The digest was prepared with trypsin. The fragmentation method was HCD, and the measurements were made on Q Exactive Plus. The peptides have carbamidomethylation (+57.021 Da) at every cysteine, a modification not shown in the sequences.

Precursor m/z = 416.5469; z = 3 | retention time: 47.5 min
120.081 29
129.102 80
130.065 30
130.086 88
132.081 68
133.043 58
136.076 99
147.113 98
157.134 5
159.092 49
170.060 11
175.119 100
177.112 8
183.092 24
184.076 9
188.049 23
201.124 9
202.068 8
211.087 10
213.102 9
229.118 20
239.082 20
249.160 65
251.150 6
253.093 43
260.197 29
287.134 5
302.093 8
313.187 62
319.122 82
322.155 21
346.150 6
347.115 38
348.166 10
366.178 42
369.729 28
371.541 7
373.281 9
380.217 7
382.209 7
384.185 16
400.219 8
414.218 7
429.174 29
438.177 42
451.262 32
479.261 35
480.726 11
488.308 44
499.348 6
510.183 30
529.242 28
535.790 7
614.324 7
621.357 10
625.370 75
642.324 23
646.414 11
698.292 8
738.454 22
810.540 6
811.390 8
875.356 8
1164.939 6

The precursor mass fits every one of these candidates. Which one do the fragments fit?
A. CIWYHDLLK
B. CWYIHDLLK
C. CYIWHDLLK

Option: B; peptide: CWYIHDLLK.

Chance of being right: 99%
Assignments:
129.102 → y1-H2O+
130.086 → y1-NH3+
133.043 → a1+
136.076 → imm. Y
147.113 → y1+
159.092 → imm. W
201.124 → internal DL-CO
229.118 → internal DL
251.150 → internal IH
253.093 → internal HD
260.197 → y2+
313.187 → y5++
319.122 → a2+
347.115 → b2+
366.178 → internal IHD
369.729 → y6++
373.281 → y3+
429.174 → b6-H2O++
438.177 → b6++
451.262 → y7++
479.261 → internal IHDL
488.308 → y4+
510.183 → b3+
529.242 → internal YIHD
535.790 → y8-NH3++
625.370 → y5+
738.454 → y6+
875.356 → b6+